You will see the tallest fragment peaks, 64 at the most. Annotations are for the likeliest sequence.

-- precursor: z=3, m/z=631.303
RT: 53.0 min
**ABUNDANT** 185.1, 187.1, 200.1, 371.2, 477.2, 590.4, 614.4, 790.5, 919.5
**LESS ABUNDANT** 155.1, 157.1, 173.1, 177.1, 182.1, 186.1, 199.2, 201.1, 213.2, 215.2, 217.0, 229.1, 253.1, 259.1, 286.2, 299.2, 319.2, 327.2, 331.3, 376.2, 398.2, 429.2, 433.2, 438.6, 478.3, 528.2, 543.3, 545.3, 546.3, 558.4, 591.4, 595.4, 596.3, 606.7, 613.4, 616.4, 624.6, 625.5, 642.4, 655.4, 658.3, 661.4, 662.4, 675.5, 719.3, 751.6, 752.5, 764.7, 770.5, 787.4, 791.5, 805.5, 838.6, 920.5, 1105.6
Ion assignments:
319.2,y3 +GDK
376.2,y4 +G
477.2,y5 +T
590.4,y6 +L
661.4,y7 +A
331.3,y7^2+
790.5,y8 +E
919.5,y9 +E
1105.6,y11 +SV
213.2,b2 +(+27.99)-AL
327.2,b3 +N
398.2,b4 +A
545.3,b5 +M(+15.99)
658.3,b6 +L
787.4,b7 +E
616.4,b11^2+
185.1,a2
299.2,a3
625.5,parent-H2O^3+
478.3,y5 iso1
546.3,b5 iso1
591.4,y6 iso1
662.4,y7 iso1
791.5,y8 iso1
920.5,y9 iso1
Plausible peptides:
1. (+27.99)-ALNAM(+15.99)LESVEEALTGGDK, 75%
Observed mass: 1890.887 Da

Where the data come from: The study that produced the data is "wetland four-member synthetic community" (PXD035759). The sample: organism: Ruminiclostridium cellulolyticum + Desulfovibrio vulgaris + Methanospirillum hungatei + Methanosaeta concilii; strain: H10 + Hildenborough + JF-1 + GP6; material: cells (quad-culture cell pellet); medium: modified VM medium with 10 g/L cellulose. Digestion was done with trypsin. Instrument = LTQ Orbitrap Elite; fragmentation = HCD. Low-resolution MS/MS; allow 0.5 m/z on fragment masses.